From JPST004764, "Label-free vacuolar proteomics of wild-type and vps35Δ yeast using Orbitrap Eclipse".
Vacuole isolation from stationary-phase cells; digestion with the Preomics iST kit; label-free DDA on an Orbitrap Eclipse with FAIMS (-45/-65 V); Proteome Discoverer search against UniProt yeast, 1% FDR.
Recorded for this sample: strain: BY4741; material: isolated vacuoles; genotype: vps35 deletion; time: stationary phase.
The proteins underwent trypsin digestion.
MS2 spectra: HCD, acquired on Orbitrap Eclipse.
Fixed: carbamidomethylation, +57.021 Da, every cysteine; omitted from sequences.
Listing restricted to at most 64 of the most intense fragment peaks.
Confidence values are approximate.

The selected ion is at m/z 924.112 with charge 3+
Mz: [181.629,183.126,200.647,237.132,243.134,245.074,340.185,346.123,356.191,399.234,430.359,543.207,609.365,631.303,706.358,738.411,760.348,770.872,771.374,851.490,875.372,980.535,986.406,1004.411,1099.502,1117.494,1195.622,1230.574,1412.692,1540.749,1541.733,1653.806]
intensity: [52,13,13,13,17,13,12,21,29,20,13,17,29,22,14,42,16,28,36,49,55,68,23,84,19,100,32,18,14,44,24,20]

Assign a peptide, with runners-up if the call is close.
ERIPIELESQTDEILEDESSTHSL (firm, 99%)

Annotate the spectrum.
[(356.191, "y(3)"), (631.303, "y(6)"), (760.348, "y(7)"), (875.372, "y(8)"), (1004.411, "y(9)"), (1117.494, "y(10)"), (1230.574, "y(11)"), (399.234, "b(3)"), (609.365, "b(5)"), (738.411, "b(6)"), (851.490, "b(7)"), (980.535, "b(8)"), (1195.622, "b(10)"), (706.358, "b(12)(2+)"), (1540.749, "b(13)"), (770.872, "b(13)(2+)"), (1653.806, "b(14)"), (986.406, "y(9)-H2O"), (1099.502, "y(10)-H2O"), (243.134, "internal IE"), (245.074, "internal DE"), (340.185, "internal PIE"), (346.123, "internal TDE"), (771.374, "b(13)(2+) isotope")]